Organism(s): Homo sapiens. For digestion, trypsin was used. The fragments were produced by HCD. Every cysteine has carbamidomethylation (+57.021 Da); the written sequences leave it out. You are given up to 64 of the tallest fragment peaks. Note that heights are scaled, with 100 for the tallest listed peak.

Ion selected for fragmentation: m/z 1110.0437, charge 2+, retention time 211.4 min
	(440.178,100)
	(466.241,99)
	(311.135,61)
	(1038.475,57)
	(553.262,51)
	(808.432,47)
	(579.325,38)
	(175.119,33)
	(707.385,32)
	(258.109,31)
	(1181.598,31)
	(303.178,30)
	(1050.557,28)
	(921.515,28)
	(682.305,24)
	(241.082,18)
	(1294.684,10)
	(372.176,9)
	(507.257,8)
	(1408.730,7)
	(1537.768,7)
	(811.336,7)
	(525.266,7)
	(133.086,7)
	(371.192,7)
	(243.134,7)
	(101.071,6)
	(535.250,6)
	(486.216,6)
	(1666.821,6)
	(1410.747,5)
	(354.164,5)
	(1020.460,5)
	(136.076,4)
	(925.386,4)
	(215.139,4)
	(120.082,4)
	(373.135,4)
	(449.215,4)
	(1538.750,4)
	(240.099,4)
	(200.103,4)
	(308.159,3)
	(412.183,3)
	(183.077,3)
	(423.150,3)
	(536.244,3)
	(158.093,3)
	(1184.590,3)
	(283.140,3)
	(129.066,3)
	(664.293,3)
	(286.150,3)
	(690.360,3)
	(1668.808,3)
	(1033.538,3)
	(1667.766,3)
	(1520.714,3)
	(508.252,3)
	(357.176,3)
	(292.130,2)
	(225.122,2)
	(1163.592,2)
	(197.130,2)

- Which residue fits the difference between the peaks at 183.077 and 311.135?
  The distance between the peaks is 128.058, which fits the residue mass of glutamine (Q), 128.059.

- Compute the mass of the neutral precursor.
  The expression (m/z − 1.00728) × 2 evaluates to 2218.073 Da.

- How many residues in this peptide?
  Residue count: 18.

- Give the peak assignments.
  imm. Q 101.071, imm. Y 136.076, y1-NH3 158.093, y1 175.119, b2 183.077, LT-H2O internal 197.130, AQ internal 200.103, LT internal 215.139, EL-H2O internal 225.122, QE-H2O internal 240.099, EL internal 243.134, QE internal 258.109, a3 283.140, y2-NH3 286.150, YQ internal 292.130, y2 303.178, b3 311.135, ELE-H2O internal 354.164, ENL internal 357.176, QEL internal 371.192, ELE internal 372.176, EEN internal 373.135, a4 412.183, b4-NH3 423.150, b4 440.178, y3-NH3 449.215, y3 466.241, LEEN internal 486.216, a5 525.266, b5-H2O 535.250, b5 553.262, y4 579.325, b6-H2O 664.293, b6 682.305, y5-NH3 690.360, y5 707.385, y6 808.432, y7 921.515, b8 925.386, b9-H2O 1020.460, y8-NH3 1033.538, b9 1038.475, y8 1050.557, y9-H2O 1163.592, y9 1181.598, y10 1294.684, y11 1408.730, y12 1537.768, y13 1666.821

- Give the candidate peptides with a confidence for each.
  1) [Gln->pyro-Glu]-QAQELEENLMELTQIYQR	0.99

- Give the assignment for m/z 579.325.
  The ion at m/z 579.325 is y4, corresponding to the last 4 residues (IYQR), charge 1+.

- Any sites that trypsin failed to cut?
  None present.